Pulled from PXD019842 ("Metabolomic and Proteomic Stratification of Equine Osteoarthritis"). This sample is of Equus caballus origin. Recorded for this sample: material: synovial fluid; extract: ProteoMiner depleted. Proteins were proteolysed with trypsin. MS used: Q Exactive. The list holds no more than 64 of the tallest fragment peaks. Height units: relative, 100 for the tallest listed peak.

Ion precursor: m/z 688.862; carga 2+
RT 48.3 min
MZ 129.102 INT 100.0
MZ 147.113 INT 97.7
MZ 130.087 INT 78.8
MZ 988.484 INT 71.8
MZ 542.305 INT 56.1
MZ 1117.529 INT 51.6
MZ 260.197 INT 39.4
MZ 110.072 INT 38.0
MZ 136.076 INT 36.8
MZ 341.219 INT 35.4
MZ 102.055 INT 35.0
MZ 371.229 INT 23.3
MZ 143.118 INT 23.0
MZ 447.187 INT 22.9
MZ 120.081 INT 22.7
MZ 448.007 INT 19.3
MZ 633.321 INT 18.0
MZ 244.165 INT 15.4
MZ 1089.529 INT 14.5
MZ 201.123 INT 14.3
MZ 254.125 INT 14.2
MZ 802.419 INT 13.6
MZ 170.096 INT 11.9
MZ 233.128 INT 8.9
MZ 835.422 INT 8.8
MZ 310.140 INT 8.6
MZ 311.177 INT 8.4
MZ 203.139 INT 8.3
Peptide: (+57.02)-NRLTPYADELK, 0.30
Precursor neutral mass: 1375.709 Da
Marked peaks: 147.113 = y1, 260.197 = y2, 835.422 = y7, 542.305 = b4, 802.419 = b6, 988.484 = b8, 1117.529 = b9, 129.102 = y1-H2O, 130.087 = y1-NH3, 371.229 = y3-H2O, 311.177 = b5-H2O++, 1089.529 = a9, 447.187 = internal PYAD, 102.055 = immonium E, 136.076 = immonium Y